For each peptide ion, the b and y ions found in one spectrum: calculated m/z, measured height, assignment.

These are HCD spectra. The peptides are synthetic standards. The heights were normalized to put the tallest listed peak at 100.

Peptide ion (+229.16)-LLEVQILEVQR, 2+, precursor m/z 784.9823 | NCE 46
175.119   61 [y(1)+]
303.178   11 [y(2)+]
343.254   67 [b(1)+]
402.246   26 [y(3)+]
456.338   37 [b(2)+]
531.289   8 [y(4)+]
585.381   100 [b(3)+]
644.373   8 [y(5)+]
684.449   47 [b(4)+]
757.457   6 [y(6)+]
812.508   68 [b(5)+]
885.515   5 [y(7)+]
925.592   13 [b(6)+]
984.584   11 [y(8)+]
1038.676   3 [b(7)+]
1113.626   6 [y(9)+]
1167.719   2 [b(8)+]
1226.710   7 [y(10)+]

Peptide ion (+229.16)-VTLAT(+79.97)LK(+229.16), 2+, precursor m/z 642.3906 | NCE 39
329.239   100 [b(1)+]
376.276   80 [y(1)+]
430.286   69 [b(2)+]
489.360   65 [y(2)+]
543.370   57 [b(3)+]
614.407   44 [b(4)+]

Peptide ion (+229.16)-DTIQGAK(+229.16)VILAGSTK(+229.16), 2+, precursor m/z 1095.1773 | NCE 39
345.197   34 [b(1)+]
376.276   100 [y(1)+]
446.245   47 [b(2)+]
477.323   18 [y(2)+]
559.329   31 [b(3)+]
564.355   13 [y(3)+]
586.856   14 [b(7)++]
621.377   33 [y(4)+]
636.390   11 [b(8)++]
687.387   30 [b(4)+]
687.958   4 [y(9)++]
692.414   29 [y(5)+]
692.932   10 [b(9)++]
744.409   22 [b(5)+]
749.474   9 [b(10)++]
751.987   7 [y(11)++]
805.498   25 [y(6)+]
813.503   12 [b(12)++]
815.446   32 [b(6)+]
918.582   19 [y(7)+]
923.082   8 [y(14)++]
1017.651   19 [y(8)+]
1172.704   48 [b(7)+]
1271.772   34 [b(8)+]
1384.856   23 [b(9)+]
1497.940   10 [b(10)+]
1502.967   8 [y(11)+]
1568.978   7 [b(11)+]

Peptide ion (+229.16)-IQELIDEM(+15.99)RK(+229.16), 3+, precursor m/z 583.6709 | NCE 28
266.692   10 [y(2)++]
340.210   36 [y(3)++]
343.254   30 [b(1)+]
376.276   32 [y(1)+]
404.731   62 [y(4)++]
462.245   2 [y(5)++]
471.313   18 [b(2)+]
575.329   7 [y(7)++]
600.355   60 [b(3)+]
639.850   1 [y(8)++]
687.368   5 [b(9)++]
703.879   9 [y(9)++]
713.440   49 [b(4)+]
826.524   22 [b(5)+]
941.551   100 [b(6)+]
1070.593   34 [b(7)+]
1373.730   3 [b(9)+]

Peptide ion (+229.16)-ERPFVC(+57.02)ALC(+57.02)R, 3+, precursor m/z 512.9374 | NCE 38
175.119   59 [y(1)+]
258.161   30 [b(2)++]
335.150   12 [y(2)+]
340.154   6 [y(5)++]
359.213   11 [b(1)+]
380.221   9 [b(4)++]
429.755   12 [b(5)++]
448.234   21 [y(3)+]
509.771   54 [b(6)++]
515.314   7 [b(2)+]
519.271   40 [y(4)+]
545.289   87 [b(7)++]
589.800   15 [y(9)++]
601.831   55 [b(8)++]
679.301   100 [y(5)+]
681.847   21 [b(9)++]
778.370   34 [y(6)+]
925.438   10 [y(7)+]
1018.534   3 [b(6)+]
1022.491   32 [y(8)+]
1089.571   8 [b(7)+]

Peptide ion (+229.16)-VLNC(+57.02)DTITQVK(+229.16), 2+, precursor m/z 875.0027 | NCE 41
329.239   100 [b(1)+]
376.276   60 [y(1)+]
442.323   38 [b(2)+]
475.344   30 [y(2)+]
556.366   23 [b(3)+]
603.403   14 [y(3)+]
704.450   27 [y(4)+]
716.396   7 [b(4)+]
817.534   6 [y(5)+]
831.423   55 [b(5)+]
918.582   7 [y(6)+]
932.471   26 [b(6)+]
1033.609   2 [y(7)+]
1045.555   9 [b(7)+]
1146.603   5 [b(8)+]
1193.640   2 [y(8)+]
1274.661   4 [b(9)+]
1307.683   2 [y(9)+]
1420.767   1 [y(10)+]

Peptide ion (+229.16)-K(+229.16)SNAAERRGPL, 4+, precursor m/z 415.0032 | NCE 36
229.155   27 [y(2)+]
286.176   6 [y(3)+]
294.218   13 [b(1)++]
299.693   51 [y(5)++]
337.734   16 [b(2)++]
394.755   100 [b(3)++]
405.912   16 [b(7)+++]
430.274   83 [b(4)++]
435.251   7 [y(8)++]
442.277   11 [y(4)+]
465.792   24 [b(5)++]
476.953   19 [b(9)+++]
492.273   6 [y(9)++]
509.304   6 [b(10)+++]
530.314   27 [b(6)++]
535.789   14 [y(10)++]
608.364   9 [b(7)++]

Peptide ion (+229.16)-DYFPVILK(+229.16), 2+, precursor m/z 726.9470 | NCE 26
345.197   30 [b(1)+]
376.276   32 [y(1)+]
399.786   3 [y(5)++]
473.320   2 [y(6)++]
489.360   24 [y(2)+]
508.260   36 [b(2)+]
602.444   15 [y(3)+]
655.329   83 [b(3)+]
701.512   6 [y(4)+]
752.382   4 [b(4)+]
798.565   100 [y(5)+]
851.450   14 [b(5)+]
945.633   26 [y(6)+]
964.534   18 [b(6)+]
1077.618   18 [b(7)+]
1108.697   18 [y(7)+]

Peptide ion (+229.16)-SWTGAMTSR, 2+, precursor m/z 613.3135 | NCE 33
175.119   100 [y(1)+]
262.151   13 [y(2)+]
317.202   67 [b(1)+]
363.199   8 [y(3)+]
494.239   5 [y(4)+]
503.282   26 [b(2)+]
565.276   6 [y(5)+]
622.298   35 [y(6)+]
661.351   26 [b(4)+]
723.345   32 [y(7)+]
732.388   69 [b(5)+]
863.428   41 [b(6)+]
909.425   33 [y(8)+]
964.476   19 [b(7)+]
1051.508   18 [b(8)+]

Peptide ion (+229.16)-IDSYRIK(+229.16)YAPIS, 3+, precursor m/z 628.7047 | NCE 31
106.050   4 [y(1)+]
219.134   4 [y(2)+]
316.187   32 [y(3)+]
343.254   10 [b(1)+]
387.224   4 [y(4)+]
432.742   13 [b(5)++]
458.281   61 [b(2)+]
545.313   6 [b(3)+]
667.913   3 [b(7)++]
670.400   5 [y(9)++]
708.377   3 [b(4)+]
713.916   75 [y(10)++]
749.445   5 [b(8)++]
771.430   14 [y(11)++]
784.964   18 [b(9)++]
833.490   3 [b(10)++]
864.478   100 [b(5)+]
890.032   3 [b(11)++]

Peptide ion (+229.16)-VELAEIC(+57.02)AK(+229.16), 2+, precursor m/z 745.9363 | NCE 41
329.239   60 [b(1)+]
376.276   37 [y(1)+]
447.313   24 [y(2)+]
458.281   100 [b(2)+]
571.365   49 [b(3)+]
607.344   41 [y(3)+]
642.402   47 [b(4)+]
720.428   24 [y(4)+]
771.445   73 [b(5)+]
849.470   12 [y(5)+]
884.529   16 [b(6)+]
920.507   13 [y(6)+]
1033.591   8 [y(7)+]
1044.560   8 [b(7)+]
1115.597   3 [b(8)+]
1162.634   8 [y(8)+]

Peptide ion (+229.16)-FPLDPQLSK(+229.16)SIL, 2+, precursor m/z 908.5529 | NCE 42
377.239   100 [b(1)+]
445.300   5 [y(6)++]
474.291   11 [b(2)+]
587.375   9 [b(3)+]
689.476   10 [y(4)+]
702.402   65 [b(4)+]
742.948   2 [b(9)++]
776.508   20 [y(5)+]
786.464   2 [b(10)++]
889.592   10 [y(6)+]
927.514   4 [b(6)+]
1017.651   2 [y(7)+]
1040.598   2 [b(7)+]
1114.703   33 [y(8)+]
1229.730   3 [y(9)+]
1439.867   4 [y(11)+]

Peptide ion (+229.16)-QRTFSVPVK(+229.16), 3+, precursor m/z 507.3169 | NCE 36
120.081   35 [imm. F]
257.669   14 [b(2)++]
286.702   11 [y(3)++]
308.192   8 [b(3)++]
358.229   13 [b(1)+]
376.276   100 [y(1)+]
381.727   9 [b(4)++]
425.243   37 [b(5)++]
474.777   9 [b(6)++]
475.344   55 [y(2)+]
514.330   4 [b(2)+]

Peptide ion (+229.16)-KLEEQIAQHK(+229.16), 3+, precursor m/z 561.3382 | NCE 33
257.171   36 [y(2)++]
300.700   9 [b(3)++]
356.719   32 [y(4)++]
365.221   12 [b(4)++]
376.276   71 [y(1)+]
413.261   9 [y(5)++]
429.250   29 [b(5)++]
471.349   34 [b(2)+]
477.290   7 [y(6)++]
485.792   20 [b(6)++]
513.335   100 [y(2)+]
521.311   9 [b(7)++]
600.392   43 [b(3)+]
641.393   40 [y(3)+]
653.869   7 [b(9)++]
662.875   10 [y(9)++]
712.430   54 [y(4)+]
729.434   32 [b(4)+]
825.514   10 [y(5)+]
857.493   65 [b(5)+]
970.577   10 [b(6)+]
1041.614   11 [b(7)+]
1169.673   11 [b(8)+]